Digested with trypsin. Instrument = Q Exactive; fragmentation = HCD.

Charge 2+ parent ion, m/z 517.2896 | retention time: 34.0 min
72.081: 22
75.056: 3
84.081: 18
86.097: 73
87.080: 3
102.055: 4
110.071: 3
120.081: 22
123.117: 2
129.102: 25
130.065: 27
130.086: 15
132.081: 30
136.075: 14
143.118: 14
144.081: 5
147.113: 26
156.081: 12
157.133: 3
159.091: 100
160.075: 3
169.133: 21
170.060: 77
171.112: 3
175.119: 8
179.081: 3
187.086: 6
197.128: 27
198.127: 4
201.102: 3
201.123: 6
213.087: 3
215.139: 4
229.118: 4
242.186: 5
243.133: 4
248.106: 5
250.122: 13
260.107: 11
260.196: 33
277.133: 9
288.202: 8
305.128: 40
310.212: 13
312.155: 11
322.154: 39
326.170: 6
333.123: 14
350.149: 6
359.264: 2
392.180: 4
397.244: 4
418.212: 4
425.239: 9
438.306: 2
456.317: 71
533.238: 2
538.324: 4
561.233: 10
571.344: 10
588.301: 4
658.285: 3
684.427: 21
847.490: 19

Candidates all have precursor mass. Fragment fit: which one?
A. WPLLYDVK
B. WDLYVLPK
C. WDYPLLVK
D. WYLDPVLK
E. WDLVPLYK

Select D (WYLDPVLK). The b and y ion matches total 2 for A, 3 for B, 3 for C, 8 for D and 2 for E.

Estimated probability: 99%
Labelled peaks:
ion	m/z
Imm-V	72.081
Imm-K-NH3	84.081
Imm-L/I	86.097
y1-H2O	129.102
y1-NH3	130.086
Imm-Y	136.075
y1	147.113
Imm-W	159.091
int(PV-CO)	169.133
int(PV)	197.128
int(LD-CO)	201.123
int(DP)	213.087
int(LD)	229.118
y2-H2O	242.186
y2	260.196
int(PVL)	310.212
int(DPV)	312.155
a2	322.154
int(LDP)	326.170
b2	350.149
y3	359.264
int(YLD)	392.180
int(LDPV)	425.239
y4-H2O	438.306
y4	456.317
y5	571.344
y6	684.427
y7	847.490